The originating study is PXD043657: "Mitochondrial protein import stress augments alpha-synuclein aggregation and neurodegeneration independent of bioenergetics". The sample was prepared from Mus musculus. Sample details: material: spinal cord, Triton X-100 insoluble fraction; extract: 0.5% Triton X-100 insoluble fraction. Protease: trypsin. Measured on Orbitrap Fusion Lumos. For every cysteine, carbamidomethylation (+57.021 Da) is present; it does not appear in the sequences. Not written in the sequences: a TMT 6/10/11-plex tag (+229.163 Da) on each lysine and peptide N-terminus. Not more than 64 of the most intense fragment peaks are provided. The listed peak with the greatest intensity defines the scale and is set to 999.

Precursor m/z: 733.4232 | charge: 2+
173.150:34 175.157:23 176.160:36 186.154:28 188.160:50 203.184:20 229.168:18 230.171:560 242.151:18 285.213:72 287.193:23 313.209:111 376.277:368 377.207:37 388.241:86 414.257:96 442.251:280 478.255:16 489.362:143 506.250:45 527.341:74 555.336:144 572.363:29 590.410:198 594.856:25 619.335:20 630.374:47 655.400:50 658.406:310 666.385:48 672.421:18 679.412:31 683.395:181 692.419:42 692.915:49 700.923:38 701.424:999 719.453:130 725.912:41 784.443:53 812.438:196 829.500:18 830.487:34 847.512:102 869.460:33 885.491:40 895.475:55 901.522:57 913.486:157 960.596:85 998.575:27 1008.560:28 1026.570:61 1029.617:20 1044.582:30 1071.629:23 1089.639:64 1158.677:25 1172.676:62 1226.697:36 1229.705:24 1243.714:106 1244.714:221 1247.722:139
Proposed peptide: M[Oxidation]ELQETIK
P(correct): 0.99
Could also be: -
Mods: oxidation on M1; Molecular formula: C58[13C]8H114N12[15N]2O20S; Theoretical neutral mass: 1464.8264 Da; Cleavages seen: 7 of 7; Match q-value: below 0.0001; Source protein: NADH dehydrogenase [ubiquinone] 1 alpha subcomplex subunit 6 (Ndufa6, Q9CQZ5); Precursor neutral mass: 1464.832 Da; Residues the ladder does not order: none
Fragment ions: 230.17 [whole tag] | 376.28 [y1] | 377.21 [b1] | 442.25 [b2-64] | 478.26 [a2] | 489.36 [y2] | 506.25 [b2] | 555.34 [b3-64] | 590.41 [y3] | 619.34 [b3] | 683.40 [b4-64] | 701.42 [p-64(2+)] | 719.45 [y4] | 812.44 [b5-64] | 829.50 [y5-18] | 830.49 [y5-17] | 847.51 [y5] | 913.49 [b6-64] | 960.60 [y6] | 1026.57 [b7-64] | 1071.63 [y7-18] | 1089.64 [y7]